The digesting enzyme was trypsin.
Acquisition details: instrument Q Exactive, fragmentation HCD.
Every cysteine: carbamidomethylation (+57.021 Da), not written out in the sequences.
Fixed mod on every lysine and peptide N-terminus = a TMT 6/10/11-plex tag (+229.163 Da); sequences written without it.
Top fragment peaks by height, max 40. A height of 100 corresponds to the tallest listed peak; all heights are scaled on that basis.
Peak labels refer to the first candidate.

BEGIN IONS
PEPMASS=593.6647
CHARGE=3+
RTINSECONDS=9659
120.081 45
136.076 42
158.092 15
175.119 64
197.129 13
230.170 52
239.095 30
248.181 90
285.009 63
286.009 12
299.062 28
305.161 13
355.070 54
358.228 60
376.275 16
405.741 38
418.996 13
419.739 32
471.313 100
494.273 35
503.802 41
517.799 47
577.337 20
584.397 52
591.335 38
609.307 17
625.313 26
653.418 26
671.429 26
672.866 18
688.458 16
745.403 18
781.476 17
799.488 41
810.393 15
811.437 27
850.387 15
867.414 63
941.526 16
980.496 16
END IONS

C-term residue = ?
R = arginine.

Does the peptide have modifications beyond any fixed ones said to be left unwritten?
Negative.

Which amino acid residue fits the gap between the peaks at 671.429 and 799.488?
Observed difference: 128.059. Matching residue: glutamine (Q). Residue mass: 128.059.

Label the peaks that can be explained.
175.119 y(1) +R, 494.273 y(4) +GYV, 625.313 y(5) +M, 810.393 y(7) +NA, 867.414 y(8) +G, 980.496 y(9) +I, 358.228 b(1) +Q, 471.313 b(2) +L, 584.397 b(3) +I, 671.429 b(4) +S, 799.488 b(5) +Q, 158.092 y(1)-17, 850.387 y(8)-17, 653.418 b(4)-18, 781.476 b(5)-18, 136.076 Imm-Y, 230.170 intact tag

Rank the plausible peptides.
QLISQIGNAMGYVR [99%]

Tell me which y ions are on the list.
y1, y4, y5, y7, y8 and y9.

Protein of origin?
WASH complex subunit 4 (WASHC4, Q2M389), residues 914 to 927.

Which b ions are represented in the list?
b1, b2, b3, b4 and b5.